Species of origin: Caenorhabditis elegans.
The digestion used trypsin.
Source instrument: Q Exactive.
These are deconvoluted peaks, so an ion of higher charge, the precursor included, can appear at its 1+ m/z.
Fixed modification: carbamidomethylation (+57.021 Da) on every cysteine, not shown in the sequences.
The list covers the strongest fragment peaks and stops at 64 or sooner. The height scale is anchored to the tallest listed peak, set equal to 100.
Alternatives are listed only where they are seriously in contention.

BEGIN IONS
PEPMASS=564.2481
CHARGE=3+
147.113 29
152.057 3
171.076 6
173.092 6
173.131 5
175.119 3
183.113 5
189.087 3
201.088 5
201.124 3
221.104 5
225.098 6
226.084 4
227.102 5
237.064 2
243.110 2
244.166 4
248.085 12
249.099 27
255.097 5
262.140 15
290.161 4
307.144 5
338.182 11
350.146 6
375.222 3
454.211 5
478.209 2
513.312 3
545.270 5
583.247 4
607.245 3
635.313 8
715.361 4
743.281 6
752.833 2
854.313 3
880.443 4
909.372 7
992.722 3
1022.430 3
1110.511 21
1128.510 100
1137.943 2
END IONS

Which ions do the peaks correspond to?
y1 147.113 | y2 307.144 | y3 454.211 | y4 583.247 | y5 743.281 | b2 225.098 | b3 338.182 | b6 635.313 | y6-NH3 854.313

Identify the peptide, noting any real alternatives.
HSLPEAANQCEFCK
Est. probability: 0.99
Next best: none in contention

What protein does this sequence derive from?
DNA repair protein brc-2 (brc-2, G5EG86), residues 273 to 286.

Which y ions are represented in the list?
y1, y2, y3, y4 and y5.

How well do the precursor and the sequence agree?
The expected m/z is 564.2486, making the error -0.9 ppm.

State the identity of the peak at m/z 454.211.
That peak, m/z 454.211, is y3: the last 3 residues (FCK), charge 1+.